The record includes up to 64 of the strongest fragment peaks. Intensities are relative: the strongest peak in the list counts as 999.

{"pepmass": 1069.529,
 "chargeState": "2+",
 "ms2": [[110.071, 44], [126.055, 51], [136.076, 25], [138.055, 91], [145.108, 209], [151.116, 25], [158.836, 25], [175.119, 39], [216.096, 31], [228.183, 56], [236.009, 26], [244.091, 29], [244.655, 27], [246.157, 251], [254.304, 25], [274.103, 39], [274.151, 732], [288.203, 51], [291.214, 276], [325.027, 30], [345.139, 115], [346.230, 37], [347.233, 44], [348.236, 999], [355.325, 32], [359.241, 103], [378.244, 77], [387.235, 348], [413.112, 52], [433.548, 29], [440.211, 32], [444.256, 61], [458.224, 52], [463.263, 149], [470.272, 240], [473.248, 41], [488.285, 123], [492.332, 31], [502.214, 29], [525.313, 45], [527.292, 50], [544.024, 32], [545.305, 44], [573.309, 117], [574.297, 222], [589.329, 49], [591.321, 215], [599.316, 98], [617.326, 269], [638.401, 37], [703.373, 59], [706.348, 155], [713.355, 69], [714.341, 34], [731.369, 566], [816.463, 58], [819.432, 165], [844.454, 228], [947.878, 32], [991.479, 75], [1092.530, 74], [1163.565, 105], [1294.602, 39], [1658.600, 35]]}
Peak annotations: whole tag (145.108); int(EN-CO) (216.096); int(EN) (244.091); a1+ (246.157); int(TGD) (274.103); b1+ (274.151); y1+ (291.214); int(TEN) (345.139); y2+ (348.236); a2+ (359.241); b2+ (387.235); int(ITEN) (458.224); y3+ (463.263); b3-H2O+ (470.272); b3+ (488.285); y4-H2O+ (573.309); y4-NH3+ (574.297); a4+ (589.329); y4+ (591.321); b4-H2O+ (599.316); b4+ (617.326); a5+ (703.373); y5+ (706.348); b5-H2O+ (713.355); b5-NH3+ (714.341); b5+ (731.369); a6+ (816.463); y6+ (819.432); b6+ (844.454); y8+ (991.479); y9+ (1092.530); y10+ (1163.565); y11+ (1294.602)
Proposed sequence: [+144.1021]-EITENLMATGDLDQDGK[+144.1021]
How sure: 0.99
Alternative assignments: none
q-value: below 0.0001
Protein: Plastin-2 (Lcp1, Q61233)
Protein positions: 52-68
Taxon: Mus musculus
Precursor neutral mass: 2137.043 Da

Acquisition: Species: Mus musculus. Conditions of this sample: material: sperm; itraq mix: Cmtm4 knockout and wild type. Peptides were produced with trypsin as the protease. The data come from Q Exactive.